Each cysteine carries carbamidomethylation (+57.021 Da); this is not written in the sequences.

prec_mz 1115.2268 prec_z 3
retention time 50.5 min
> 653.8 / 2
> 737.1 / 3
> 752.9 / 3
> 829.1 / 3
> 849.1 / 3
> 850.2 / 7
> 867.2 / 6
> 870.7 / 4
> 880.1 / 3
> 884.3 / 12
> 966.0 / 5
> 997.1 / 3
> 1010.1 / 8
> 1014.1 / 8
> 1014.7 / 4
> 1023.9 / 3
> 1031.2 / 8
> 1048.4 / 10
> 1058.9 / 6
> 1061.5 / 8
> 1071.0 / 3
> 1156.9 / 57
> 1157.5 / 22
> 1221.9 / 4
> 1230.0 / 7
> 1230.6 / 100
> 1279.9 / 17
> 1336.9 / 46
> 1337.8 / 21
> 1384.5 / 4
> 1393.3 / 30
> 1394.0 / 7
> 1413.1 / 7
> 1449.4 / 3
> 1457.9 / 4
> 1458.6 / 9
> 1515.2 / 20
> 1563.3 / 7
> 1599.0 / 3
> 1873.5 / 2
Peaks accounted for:
880.1: y17^2+
966.0: y19^2+ +GD
1058.9: y21^2+ +AD
1156.9: y23^2+ +PV
1230.6: y24^2+ +F
1279.9: y25^2+ +V
1394.0: y27^2+ +IN
1458.6: y28^2+ +E
1515.2: y29^2+ +N
1048.4: y30^3+ +L
884.3: b8
1393.3: b27^2+
1336.9: b26^2+ or y26^2+
Plausible peptides: {"NSLNEINVFPVADGDTGSNLSSTMHAIILDAK": 0.99}
Explained intensity: 67% | Bonds covered: 11 of 31 | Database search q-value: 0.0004 | From protein: DhaL domain-containing protein (C8U37_1079, A0A2T5ILD7) | Position in protein: 27-58 | Measured neutral mass: 3342.659 Da | Order taken from the database: N1-S2, I6-N7, P10-V11, A12-D13, G14-D15, T16-I27, I28-K32

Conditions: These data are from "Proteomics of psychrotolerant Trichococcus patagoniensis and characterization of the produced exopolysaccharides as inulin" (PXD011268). Material from Trichococcus patagoniensis was analysed. Experimental condition: strain: DSM 18806T; material: cells; treatment: growth at 0 °C; extract: French press lysate, in-gel tryptic digest; fraction: gel slice b. The digestion used trypsin. Instrument = LTQ Orbitrap; fragmentation = CID. Fragment m/z values are accurate only to about 0.5.